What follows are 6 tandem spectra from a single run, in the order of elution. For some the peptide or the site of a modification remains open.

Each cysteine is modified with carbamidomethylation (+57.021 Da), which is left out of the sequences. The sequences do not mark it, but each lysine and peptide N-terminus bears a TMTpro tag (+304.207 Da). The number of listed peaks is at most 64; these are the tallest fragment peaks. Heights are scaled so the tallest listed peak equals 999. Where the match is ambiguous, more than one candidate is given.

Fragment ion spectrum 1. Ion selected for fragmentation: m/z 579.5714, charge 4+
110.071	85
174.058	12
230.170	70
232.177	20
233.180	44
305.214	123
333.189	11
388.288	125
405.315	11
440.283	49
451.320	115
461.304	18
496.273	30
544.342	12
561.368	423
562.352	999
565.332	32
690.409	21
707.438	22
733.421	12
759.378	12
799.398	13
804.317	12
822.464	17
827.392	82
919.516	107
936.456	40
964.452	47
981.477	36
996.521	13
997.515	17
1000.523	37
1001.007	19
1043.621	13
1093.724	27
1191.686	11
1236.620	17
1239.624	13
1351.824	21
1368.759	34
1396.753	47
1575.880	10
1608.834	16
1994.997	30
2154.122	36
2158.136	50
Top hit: not identified

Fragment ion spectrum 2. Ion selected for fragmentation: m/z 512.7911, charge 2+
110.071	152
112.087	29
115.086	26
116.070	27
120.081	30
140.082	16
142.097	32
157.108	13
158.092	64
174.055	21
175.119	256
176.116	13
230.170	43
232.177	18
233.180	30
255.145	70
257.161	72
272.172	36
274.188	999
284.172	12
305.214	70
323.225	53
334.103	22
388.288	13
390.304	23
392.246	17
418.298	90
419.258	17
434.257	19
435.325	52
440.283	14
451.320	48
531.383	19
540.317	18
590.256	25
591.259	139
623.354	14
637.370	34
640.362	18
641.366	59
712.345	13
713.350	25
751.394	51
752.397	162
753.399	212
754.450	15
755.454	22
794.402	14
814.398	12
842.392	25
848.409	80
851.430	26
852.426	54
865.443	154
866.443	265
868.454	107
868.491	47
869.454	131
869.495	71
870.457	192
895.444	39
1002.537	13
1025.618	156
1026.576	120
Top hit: no confident match

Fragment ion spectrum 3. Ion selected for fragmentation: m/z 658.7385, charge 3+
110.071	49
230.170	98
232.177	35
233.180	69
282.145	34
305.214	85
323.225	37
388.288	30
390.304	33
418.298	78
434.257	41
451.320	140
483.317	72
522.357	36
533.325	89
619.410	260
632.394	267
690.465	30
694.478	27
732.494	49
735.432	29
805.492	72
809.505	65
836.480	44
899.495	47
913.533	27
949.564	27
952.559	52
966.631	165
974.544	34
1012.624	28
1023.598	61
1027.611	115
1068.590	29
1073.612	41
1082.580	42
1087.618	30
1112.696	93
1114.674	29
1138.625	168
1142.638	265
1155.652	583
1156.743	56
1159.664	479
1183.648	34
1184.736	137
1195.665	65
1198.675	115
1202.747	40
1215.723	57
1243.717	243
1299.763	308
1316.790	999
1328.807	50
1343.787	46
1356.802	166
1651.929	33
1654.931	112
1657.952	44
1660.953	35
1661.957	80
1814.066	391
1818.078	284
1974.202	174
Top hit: no confident match

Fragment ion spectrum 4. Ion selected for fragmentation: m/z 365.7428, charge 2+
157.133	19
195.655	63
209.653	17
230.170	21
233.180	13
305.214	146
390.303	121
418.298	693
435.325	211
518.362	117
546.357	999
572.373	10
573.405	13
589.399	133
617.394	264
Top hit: no confident match

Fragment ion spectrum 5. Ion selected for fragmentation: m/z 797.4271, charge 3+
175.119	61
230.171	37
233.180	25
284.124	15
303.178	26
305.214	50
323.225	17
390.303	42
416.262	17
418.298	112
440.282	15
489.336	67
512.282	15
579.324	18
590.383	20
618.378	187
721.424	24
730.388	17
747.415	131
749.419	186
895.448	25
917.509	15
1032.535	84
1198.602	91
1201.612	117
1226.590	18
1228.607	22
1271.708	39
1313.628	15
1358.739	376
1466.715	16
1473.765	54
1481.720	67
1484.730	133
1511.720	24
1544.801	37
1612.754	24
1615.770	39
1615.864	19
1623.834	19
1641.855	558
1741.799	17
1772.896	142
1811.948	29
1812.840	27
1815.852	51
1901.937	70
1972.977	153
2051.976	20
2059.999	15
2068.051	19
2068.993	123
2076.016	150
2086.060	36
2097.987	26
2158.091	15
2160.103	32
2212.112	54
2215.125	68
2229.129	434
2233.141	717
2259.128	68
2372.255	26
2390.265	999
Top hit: no reliable match

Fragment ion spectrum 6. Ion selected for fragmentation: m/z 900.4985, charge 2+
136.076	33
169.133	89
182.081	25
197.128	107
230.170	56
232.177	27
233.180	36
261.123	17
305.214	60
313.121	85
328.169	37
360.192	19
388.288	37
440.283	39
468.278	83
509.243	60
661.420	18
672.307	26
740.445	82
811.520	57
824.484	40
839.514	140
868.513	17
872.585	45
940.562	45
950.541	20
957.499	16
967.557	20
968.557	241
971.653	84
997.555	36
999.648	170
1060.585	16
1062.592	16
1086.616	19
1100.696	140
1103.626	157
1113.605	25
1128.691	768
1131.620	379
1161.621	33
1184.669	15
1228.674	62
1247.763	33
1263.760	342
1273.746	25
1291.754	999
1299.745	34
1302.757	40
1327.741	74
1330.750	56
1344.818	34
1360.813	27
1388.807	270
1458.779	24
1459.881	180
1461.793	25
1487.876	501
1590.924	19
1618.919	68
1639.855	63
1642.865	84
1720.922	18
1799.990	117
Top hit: no confident match

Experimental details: The sample originates from Rattus norvegicus. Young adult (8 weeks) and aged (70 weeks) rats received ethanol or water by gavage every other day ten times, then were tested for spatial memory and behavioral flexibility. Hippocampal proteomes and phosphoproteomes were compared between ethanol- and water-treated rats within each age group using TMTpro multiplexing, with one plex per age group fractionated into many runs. Sample details: material: hippocampus; time: aged (70 weeks old at start); tmt mix: ethanol gavage and water gavage rats; fraction: 10. Proteolysis was carried out with trypsin. Measured on Q Exactive HF.